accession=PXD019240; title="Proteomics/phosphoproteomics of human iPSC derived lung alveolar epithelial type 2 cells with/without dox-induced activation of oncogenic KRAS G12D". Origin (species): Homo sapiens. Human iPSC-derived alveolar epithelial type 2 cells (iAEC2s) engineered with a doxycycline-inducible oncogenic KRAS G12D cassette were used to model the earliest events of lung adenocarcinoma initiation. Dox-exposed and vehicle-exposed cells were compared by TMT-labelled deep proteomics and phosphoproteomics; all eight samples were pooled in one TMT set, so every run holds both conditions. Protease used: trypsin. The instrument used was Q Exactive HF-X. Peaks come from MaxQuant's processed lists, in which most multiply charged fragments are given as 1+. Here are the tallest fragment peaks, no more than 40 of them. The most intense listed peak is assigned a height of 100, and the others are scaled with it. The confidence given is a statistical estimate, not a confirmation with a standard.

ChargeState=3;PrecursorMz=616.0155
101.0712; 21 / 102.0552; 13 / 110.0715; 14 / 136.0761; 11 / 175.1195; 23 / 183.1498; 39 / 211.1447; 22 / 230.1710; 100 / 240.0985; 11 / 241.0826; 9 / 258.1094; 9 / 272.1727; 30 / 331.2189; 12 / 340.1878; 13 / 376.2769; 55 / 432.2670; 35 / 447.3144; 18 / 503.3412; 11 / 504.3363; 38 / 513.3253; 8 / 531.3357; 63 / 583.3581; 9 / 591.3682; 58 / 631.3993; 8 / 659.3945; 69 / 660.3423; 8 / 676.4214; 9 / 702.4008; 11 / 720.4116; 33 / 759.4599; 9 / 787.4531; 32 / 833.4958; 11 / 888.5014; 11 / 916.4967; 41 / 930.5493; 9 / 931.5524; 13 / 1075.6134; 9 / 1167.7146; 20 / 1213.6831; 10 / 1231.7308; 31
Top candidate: (+229.16)-TTVQQEPLESGAK(+229.16)
Conf.: very strong
PTMs: a TMT 6/10/11-plex tag on the N-terminus and a TMT 6/10/11-plex tag on K13 | Monoisotopic mass: 1845.0249 Da | Mass error: -0.1 ppm | Bonds covered: 12 of 12 | Protein: YLP motif-containing protein 1 (YLPM1, P49750) | Organism: Homo sapiens | Order taken from the database: none
Explained peaks:
101.0712; 21 imm. Q / 102.0552; 13 imm. E / 110.0715; 14 ? / 136.0761; 11 ? / 175.1195; 23 ? / 183.1498; 39 internal PL-CO / 211.1447; 22 internal PL / 230.1710; 100 tag ion / 240.0985; 11 internal QE-H2O / 241.0826; 9 ? / 258.1094; 9 internal QE / 272.1727; 30 ? / 331.2189; 12 b1 / 340.1878; 13 internal EPL / 376.2769; 55 y1 / 432.2670; 35 b2 / 447.3144; 18 y2 / 503.3412; 11 a3 / 504.3363; 38 y3 / 513.3253; 8 b3-H2O / 531.3357; 63 b3 / 583.3581; 9 ? / 591.3682; 58 y4 / 631.3993; 8 a4 / 659.3945; 69 b4 / 660.3423; 8 ? / 676.4214; 9 ? / 702.4008; 11 y5-H2O / 720.4116; 33 y5 / 759.4599; 9 a5 / 787.4531; 32 b5 / 833.4958; 11 y6 / 888.5014; 11 a6 / 916.4967; 41 b6 / 930.5493; 9 y7 / 931.5524; 13 ? / 1075.6134; 9 ? / 1167.7146; 20 ? / 1213.6831; 10 ? / 1231.7308; 31 ?